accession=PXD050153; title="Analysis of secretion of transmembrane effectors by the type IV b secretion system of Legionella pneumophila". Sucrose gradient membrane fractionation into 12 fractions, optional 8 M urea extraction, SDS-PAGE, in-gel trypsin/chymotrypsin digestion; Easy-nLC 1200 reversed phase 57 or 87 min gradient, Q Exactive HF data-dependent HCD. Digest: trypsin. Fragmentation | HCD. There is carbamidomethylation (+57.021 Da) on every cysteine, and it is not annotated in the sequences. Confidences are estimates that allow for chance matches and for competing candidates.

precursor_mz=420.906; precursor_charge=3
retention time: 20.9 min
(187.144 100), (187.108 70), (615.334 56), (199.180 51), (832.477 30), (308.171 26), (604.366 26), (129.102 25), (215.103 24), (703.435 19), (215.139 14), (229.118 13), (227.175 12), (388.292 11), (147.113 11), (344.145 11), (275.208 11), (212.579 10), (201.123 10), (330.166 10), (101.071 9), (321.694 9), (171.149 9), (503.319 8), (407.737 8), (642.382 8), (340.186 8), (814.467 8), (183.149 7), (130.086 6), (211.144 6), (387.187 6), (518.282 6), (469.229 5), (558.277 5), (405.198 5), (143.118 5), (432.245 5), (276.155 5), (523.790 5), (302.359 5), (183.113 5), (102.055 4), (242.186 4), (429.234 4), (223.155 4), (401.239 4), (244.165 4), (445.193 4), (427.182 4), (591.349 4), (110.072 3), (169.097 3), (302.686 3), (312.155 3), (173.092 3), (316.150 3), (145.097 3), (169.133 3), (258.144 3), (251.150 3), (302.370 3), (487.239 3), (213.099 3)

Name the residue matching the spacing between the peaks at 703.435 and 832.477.
Spacing 129.042 -> glutamate (E), residue mass 129.043.

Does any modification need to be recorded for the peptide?
None.

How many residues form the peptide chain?
It contains 11 residues.

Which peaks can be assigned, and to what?
mz,ion
147.113,y1 +K
275.208,y2 +K
388.292,y3 +I
503.319,y4 +D
604.366,y5 +T
302.686,y5²⁺
703.435,y6 +V
832.477,y7 +E
523.790,y9²⁺ +DV
215.139,b2 +TL
330.166,b3 +D
429.234,b4 +V
558.277,b5 +E
129.102,y1-H2O
130.086,y1-NH3
814.467,y7-H2O
407.737,y7-H2O²⁺
312.155,b3-H2O
187.144,a2
401.239,a4
316.150,VTD internal
344.145,DVE internal
445.193,EVTD internal
102.055,imm(E)

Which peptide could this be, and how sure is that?
* TLDVEVTDIKK 99%

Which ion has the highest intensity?
The identity of the m/z 187.144 peak is a2: the first 2 residues (TL), charge 1+, minus CO.

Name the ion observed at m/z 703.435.
The peak at m/z 703.435 is the ion y6, which here means the last 6 residues (VTDIKK), charge 1+.

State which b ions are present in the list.
b2, b3, b4 and b5.